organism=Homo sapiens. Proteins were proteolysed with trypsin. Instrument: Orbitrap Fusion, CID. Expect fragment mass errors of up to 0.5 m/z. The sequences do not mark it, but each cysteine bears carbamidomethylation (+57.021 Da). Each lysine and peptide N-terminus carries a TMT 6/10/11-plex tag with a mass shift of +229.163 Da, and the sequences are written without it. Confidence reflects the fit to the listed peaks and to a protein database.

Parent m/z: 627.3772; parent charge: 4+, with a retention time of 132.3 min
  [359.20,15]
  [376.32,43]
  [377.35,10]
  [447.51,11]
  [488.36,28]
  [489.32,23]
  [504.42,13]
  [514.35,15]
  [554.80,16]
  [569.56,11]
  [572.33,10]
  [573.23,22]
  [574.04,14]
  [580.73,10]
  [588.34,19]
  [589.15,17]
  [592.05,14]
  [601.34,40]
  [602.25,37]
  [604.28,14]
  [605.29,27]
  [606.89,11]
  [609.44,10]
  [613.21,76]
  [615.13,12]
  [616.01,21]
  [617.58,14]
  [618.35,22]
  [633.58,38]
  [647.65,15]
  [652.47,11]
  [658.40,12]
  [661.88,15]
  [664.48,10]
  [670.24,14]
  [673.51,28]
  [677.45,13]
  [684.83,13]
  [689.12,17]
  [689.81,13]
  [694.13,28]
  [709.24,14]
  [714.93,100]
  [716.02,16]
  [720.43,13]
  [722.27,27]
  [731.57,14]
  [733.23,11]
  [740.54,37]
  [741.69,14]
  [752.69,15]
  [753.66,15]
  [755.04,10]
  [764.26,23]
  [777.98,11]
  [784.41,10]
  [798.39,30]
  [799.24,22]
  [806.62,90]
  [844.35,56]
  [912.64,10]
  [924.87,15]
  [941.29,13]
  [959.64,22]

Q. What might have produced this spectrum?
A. DIKPDNILIDLDGHIK, good

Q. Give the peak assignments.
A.
376.32,y1
377.35,y1 M+1
740.54,y11^2
798.39,y5
912.64,b4 or b12^2
941.29,b13^2

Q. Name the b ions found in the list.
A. b13.

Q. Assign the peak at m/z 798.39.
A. You are looking at y5 at m/z 798.39, which corresponds to the last 5 residues (DGHIK), charge 1+.